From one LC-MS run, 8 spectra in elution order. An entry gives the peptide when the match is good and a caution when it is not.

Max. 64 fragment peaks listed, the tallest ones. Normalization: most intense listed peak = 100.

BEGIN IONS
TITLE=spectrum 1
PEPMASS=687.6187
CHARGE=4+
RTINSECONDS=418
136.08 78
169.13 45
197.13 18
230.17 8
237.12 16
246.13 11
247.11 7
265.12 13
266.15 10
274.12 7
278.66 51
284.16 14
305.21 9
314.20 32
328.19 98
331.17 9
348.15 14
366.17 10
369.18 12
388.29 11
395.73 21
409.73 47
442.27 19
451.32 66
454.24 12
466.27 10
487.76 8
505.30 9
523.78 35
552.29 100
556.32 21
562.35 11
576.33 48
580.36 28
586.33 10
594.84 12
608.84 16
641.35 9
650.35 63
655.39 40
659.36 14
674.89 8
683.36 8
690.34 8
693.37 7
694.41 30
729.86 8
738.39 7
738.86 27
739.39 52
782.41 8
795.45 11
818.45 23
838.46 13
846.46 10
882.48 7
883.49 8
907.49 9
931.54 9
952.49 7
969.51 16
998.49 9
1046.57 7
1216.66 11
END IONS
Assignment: [+304.2071]-HNVYIN[+0.9840]GITYTPVSSTNEK[+304.2071] at M+1 (high)
Calculated mass: 2745.4471 Da; Share of listed intensity explained: 72%; Cleavages seen: 15 of 18; Order taken from the database: Y10-V13
Interpreted peaks: b7²⁺ 552.29, b3²⁺ 328.19, imm. Y 136.08, y1 451.32, b9-H2O²⁺ 650.35, b2²⁺ 278.66, b4²⁺ 409.73, int(PV-CO) 169.13, b3 655.39, b6²⁺ 523.78, y3 694.41, y2 580.36, b4 818.45, b2 556.32, b1 442.27, int(PV) 197.13, int(TY-CO) 237.12, b8²⁺ 608.84, y6 969.51, int(PVS) 284.16, int(TYT-H2O) 348.15, b9²⁺ 659.36, int(TY) 265.12, b8 1216.66, y4 795.45, y2-H2O 562.35, int(TYT) 366.17, int(PVS-H2O) 266.15, b5²⁺ 466.27, cleaved tag 305.21, b5 931.54, y5 M+1 883.49, b11-H2O²⁺ 782.41, int(TY-H2O) 247.11, b6 1046.57, y6-NH3 952.49, y5 882.48

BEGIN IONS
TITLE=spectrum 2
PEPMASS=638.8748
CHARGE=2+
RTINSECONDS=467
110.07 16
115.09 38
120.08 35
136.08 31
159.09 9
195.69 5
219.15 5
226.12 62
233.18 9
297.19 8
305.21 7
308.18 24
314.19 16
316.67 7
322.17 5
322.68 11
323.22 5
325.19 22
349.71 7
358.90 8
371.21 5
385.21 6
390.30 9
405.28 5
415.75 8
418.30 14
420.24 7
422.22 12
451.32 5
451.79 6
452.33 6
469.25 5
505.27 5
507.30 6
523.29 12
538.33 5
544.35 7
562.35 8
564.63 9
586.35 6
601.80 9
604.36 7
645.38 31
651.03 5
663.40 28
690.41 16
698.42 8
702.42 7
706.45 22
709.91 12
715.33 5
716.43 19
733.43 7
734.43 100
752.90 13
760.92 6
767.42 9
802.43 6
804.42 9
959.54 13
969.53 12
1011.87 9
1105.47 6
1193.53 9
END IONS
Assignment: [+304.2071]-LGSTAPQVLS (very high)
Calculated mass: 1275.7359 Da; Share of listed intensity explained: 30%; Cleavages seen: 6 of 9; Order taken from the database: P6-Q7, V8-S10
Interpreted peaks: b5 734.43, b4-H2O 645.38, b4 663.40, int(PQV) 325.19, b5-H2O 716.43, b1 418.30, b7 959.54, a1 390.30, b3 562.35, cleaved tag 305.21, y8 802.43

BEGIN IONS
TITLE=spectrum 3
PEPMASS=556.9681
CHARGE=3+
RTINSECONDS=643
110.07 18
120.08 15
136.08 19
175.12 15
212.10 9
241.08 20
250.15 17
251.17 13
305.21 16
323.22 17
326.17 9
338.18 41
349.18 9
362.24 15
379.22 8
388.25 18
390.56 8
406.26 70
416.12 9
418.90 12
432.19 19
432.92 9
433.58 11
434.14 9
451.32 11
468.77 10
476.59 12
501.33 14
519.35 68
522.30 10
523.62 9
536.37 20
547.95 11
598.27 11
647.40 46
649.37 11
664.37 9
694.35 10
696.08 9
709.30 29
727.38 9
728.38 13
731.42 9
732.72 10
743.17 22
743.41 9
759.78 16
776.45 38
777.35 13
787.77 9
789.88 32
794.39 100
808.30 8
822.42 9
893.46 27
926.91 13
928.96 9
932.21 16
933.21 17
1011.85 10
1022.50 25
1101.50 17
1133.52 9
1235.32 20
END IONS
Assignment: [+304.2071]-TLQEVLT[-18.0106]MEYR (moderate); or [+304.2071]-TLQEVLTME[-18.0106]YR (very low)
Too few site-determining ions to place the modification firmly.
Interpreted peaks (top candidate): y6 794.39, b1 406.26, b2 519.35, b3 647.40, y2 338.18, b4 776.45, y7 893.46, y8 1022.50, imm. Y 136.08, cleaved tag 305.21, y1 175.12, b2-H2O 501.33, y6-NH3 777.35, y4 598.27, y9-NH3 1133.52

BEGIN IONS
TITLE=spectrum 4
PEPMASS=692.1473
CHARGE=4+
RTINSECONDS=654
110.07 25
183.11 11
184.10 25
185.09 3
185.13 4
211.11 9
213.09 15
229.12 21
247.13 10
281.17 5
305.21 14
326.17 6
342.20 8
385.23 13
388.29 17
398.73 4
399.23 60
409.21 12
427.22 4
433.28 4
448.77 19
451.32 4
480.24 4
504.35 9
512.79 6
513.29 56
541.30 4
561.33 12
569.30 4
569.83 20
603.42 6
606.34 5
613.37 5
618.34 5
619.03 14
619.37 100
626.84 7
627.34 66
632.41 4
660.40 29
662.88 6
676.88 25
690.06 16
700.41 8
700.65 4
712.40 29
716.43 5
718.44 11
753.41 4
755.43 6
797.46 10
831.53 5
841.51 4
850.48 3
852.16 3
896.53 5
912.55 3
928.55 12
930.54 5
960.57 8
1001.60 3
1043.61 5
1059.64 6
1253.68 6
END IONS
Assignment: SILTVPWVELGGK[+304.2071]VSVNC[+57.0215]AK[+304.2071] (very low)
Interpreted peaks: cleaved tag 305.21, b2-H2O 183.11, b7 797.46, y2-H2O 504.35, b8 896.53, y1 451.32, y7²⁺ 541.30

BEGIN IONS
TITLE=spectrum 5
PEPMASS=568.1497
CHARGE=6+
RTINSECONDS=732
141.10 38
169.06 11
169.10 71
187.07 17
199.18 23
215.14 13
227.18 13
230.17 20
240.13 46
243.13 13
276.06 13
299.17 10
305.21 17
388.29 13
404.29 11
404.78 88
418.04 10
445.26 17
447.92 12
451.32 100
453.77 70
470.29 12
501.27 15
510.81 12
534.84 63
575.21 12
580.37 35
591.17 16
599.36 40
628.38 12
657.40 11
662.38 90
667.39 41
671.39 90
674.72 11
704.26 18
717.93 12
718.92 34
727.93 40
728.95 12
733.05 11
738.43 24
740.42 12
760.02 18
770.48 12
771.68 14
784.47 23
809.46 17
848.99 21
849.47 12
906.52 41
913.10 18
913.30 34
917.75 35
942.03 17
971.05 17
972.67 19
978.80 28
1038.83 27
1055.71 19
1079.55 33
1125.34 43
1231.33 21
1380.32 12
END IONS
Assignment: [+304.2071]-AK[+304.2071]PYEGSILEADC[+57.0215]DILIPAASEK[+304.2071] at M+1 (very high)
Calculated mass: 3401.8574 Da; Share of listed intensity explained: 66%; Cleavages seen: 15 of 22; Order taken from the database: A1-K2, P3-Y4, G6-S7, A11-D12, C13-D14
Interpreted peaks: y1 451.32, b7²⁺ 671.39, b7-H2O²⁺ 662.38, b2²⁺ 404.78, int(PA) 169.10, y6²⁺ 453.77, b4²⁺ 534.84, int(PAA) 240.13, y3 667.39, y6 906.52, b8²⁺ 727.93, b5²⁺ 599.36, int(PA-CO) 141.10, y2 580.37, b8-H2O²⁺ 718.92, b14²⁺ 1079.55, y4 738.43, int(IL-CO) 199.18, b9²⁺ 784.47, b10²⁺ 848.99, b12²⁺ 942.03, y5 809.46, int(EG) 187.07, cleaved tag 305.21, int(LE) 243.13, int(LE-CO) 215.14, int(DC[+57.0215]) 276.06, int(IL) 227.18, int(EG-H2O) 169.06

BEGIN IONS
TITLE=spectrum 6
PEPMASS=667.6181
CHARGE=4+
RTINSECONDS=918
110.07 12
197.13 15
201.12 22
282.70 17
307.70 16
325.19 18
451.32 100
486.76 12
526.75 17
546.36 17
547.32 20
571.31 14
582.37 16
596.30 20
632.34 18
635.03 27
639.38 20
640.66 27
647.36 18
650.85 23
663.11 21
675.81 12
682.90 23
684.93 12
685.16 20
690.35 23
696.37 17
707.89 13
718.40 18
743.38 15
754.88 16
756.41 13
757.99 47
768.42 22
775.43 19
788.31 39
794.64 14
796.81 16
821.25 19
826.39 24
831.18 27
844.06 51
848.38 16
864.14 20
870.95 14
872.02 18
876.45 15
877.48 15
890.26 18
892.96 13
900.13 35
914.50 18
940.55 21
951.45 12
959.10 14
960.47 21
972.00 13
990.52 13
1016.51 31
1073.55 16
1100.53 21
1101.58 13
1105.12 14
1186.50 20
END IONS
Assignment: [+304.2071]-IQGDGVDINTLQEIVEGMK[+304.2071] (high)
Calculated mass: 2666.4446 Da; Share of listed intensity explained: 16%; Cleavages seen: 6 of 18; Order taken from the database: I1-Q2, G3-D4, V6-V15, G17-M18
Interpreted peaks: y1 451.32, y4 768.42, prec-H2O⁴⁺ 663.11, y3 639.38, b5 775.43, b4 718.40, b2 546.36

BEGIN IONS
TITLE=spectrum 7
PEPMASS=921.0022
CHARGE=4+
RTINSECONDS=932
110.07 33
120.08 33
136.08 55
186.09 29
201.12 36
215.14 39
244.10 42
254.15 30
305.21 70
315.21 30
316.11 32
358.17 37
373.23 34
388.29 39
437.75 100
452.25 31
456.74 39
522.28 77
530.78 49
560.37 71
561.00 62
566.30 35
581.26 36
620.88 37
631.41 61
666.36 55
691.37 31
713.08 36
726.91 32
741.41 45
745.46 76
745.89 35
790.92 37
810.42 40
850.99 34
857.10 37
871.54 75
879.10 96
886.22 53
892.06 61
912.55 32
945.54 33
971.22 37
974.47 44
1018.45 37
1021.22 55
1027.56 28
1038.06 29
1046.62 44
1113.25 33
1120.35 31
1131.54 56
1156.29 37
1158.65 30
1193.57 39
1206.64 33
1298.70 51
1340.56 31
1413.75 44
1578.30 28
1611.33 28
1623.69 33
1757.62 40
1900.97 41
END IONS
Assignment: [+304.2071]-AIAANEADAVTLDAGLVYDAYLAPNNLK[+304.2071]PV (low)
Interpreted peaks: b5 745.46, b3 560.37, cleaved tag 305.21, b4 631.41, imm. Y 136.08, y2 215.14, b7 945.54

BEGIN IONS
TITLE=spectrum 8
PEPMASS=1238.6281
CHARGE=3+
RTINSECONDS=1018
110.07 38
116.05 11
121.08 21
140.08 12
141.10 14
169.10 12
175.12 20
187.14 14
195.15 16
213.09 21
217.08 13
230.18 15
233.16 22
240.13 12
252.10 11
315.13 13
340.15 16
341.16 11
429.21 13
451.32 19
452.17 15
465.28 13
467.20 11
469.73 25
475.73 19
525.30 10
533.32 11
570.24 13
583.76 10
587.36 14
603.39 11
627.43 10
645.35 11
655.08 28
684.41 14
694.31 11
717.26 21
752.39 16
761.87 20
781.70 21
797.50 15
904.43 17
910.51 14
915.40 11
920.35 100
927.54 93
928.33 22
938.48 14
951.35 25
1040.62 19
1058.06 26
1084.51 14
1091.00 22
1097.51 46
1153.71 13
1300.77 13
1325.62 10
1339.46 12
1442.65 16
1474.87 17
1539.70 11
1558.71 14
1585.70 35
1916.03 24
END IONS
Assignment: [+304.2071]-QMSTSEELDEMP[+15.9949]VPDSESVFIIPGSVLLWR at M+2 (low); or [+304.2071]-QMSTSEELDEMPVP[+15.9949]DSESVFIIPGSVLLWR at M+2 (low); or [+304.2071]-QMSTSEELDEM[+15.9949]PVPDSESVFIIPGSVLLWR at M+2 (very low)
Too few site-determining ions to place the modification firmly.
Interpreted peaks (top candidate): y8 927.54, b7 1097.51, b11 1585.70, y1 175.12, y9 1040.62, b4 752.39, y8-NH3 910.51, y4 587.36, y10 1153.71, y11 1300.77, b9 1325.62

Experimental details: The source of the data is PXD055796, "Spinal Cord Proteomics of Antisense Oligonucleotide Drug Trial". Sample organism: Homo sapiens. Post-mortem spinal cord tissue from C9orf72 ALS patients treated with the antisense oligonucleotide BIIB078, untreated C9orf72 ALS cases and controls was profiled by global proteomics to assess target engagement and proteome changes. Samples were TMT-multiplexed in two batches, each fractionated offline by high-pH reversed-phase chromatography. Experimental condition: run type: fraction series; material: spinal cord tissue; extract: high-pH reversed-phase peptide fraction; fraction: 86. Proteins were proteolysed with trypsin. Measured on Orbitrap Astral (HCD).